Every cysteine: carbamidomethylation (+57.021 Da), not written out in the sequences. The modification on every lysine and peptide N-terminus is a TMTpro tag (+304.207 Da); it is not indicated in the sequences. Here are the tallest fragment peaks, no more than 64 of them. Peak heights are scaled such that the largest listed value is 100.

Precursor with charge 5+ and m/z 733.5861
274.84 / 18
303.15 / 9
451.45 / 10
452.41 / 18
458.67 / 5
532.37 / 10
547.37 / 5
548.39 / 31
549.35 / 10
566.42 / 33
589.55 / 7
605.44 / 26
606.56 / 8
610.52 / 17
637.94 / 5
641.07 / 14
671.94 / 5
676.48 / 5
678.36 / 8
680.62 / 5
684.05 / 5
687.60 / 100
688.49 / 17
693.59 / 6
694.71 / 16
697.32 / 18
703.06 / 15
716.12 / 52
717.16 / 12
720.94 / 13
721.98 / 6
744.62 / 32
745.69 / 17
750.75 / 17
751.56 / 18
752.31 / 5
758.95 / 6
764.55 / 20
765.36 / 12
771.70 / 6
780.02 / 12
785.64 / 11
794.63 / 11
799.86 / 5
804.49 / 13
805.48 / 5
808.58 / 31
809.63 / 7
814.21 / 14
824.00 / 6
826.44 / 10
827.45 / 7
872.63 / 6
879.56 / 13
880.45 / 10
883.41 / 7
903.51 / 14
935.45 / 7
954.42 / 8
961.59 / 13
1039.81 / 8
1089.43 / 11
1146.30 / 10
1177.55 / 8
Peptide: ELEQVCNPIISGLYQGAGGPGPGGFGAQGPK (prob. 99%)
Calculated monoisotopic mass: 3662.9012 Da
Error: -1.9 ppm
Explained intensity: 50%
Bond coverage: 14 of 30
Neutral mass: 3662.894 Da
Stretches of unproven order: E1-L2, Q4-V5, C6-N7, P8-Y14, P20-G21, P22-Q28
Matched peaks:
m/z 274.84: y2^2+
m/z 303.15: y3^2+
m/z 451.45: y1
m/z 452.41: b5^2+
m/z 547.37: b2
m/z 548.39: y2
m/z 549.35: y2 isotope
m/z 605.44: y3
m/z 606.56: y3 isotope
m/z 610.52: y10^2+
m/z 676.48: b3
m/z 687.60: y12^2+
m/z 716.12: y13^2+
m/z 744.62: y14^2+
m/z 780.02: y15^2+
m/z 804.49: y5 or b4
m/z 808.58: y16^2+
m/z 872.63: y17^2+
m/z 903.51: b5
m/z 1089.43: b17^2+
m/z 1146.30: b19^2+
m/z 1177.55: b7

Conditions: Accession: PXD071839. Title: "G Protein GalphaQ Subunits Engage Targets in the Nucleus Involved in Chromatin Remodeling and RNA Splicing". The sample comes from Homo sapiens. Conditions of this sample: strain: HEK293A; material: cells; extract: streptavidin pulldown of biotinylated proteins; multiplexed conditions: Galphaq(Q209L)-TurboID, Galphaq(wild type)-TurboID, TurboID-CaaX control. For digestion, trypsin was used. Which instrument and fragmentation? Orbitrap Fusion and CID. The fragment scans are low resolution (about ±0.5 m/z).